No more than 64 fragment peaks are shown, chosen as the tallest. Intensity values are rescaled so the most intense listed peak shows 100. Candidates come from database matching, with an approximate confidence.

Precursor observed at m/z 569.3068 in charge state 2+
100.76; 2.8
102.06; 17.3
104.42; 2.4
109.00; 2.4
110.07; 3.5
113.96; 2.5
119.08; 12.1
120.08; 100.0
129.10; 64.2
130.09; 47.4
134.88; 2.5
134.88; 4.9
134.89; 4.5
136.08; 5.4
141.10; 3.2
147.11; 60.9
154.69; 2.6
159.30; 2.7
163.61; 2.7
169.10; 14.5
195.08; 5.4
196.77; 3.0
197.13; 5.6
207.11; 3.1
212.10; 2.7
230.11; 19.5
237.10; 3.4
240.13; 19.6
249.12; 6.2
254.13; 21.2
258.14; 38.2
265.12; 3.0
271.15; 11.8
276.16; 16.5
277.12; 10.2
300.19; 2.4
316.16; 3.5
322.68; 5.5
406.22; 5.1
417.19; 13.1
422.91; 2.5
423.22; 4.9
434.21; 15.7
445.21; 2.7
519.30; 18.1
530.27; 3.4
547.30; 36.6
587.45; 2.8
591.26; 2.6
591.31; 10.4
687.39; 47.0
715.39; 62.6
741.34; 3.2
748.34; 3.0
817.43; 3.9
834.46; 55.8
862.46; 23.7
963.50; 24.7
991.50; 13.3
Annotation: 147.11: y1 | 276.16: y2 | 423.22: y3 | 591.31: y5 | 271.15: b2 | 434.21: b3 | 547.30: b4 | 322.68: b5(2+) | 715.39: b6 | 862.46: b7 | 991.50: b8 | 129.10: y1-H2O | 130.09: y1-NH3 | 258.14: y2-H2O | 254.13: b2-NH3 | 417.19: b3-NH3 | 530.27: b4-NH3 | 406.22: a3 | 519.30: a4 | 687.39: a6 | 834.46: a7 | 963.50: a8 | 141.10: int PA-CO | 169.10: int PA | 249.12: int FE-CO | 277.12: int FE | 316.16: int PAF | 445.21: int PAFE | 102.06: immonium E | 120.08: immonium F | 136.08: immonium Y
Call: NRYLPAFEK
Confidence: 99%
Elemental formula: C53H80N14O14
Calculated mass: 1136.5978 Da
Precursor error: +1.1 ppm
Bond coverage: 7 of 8
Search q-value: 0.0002
Residues whose order the peaks leave open: N1-R2

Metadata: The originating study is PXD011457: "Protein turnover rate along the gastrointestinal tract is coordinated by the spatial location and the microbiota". The material is from Mus musculus. The sample: treatment: germ-free. Digested with trypsin. Fragmentation used: HCD.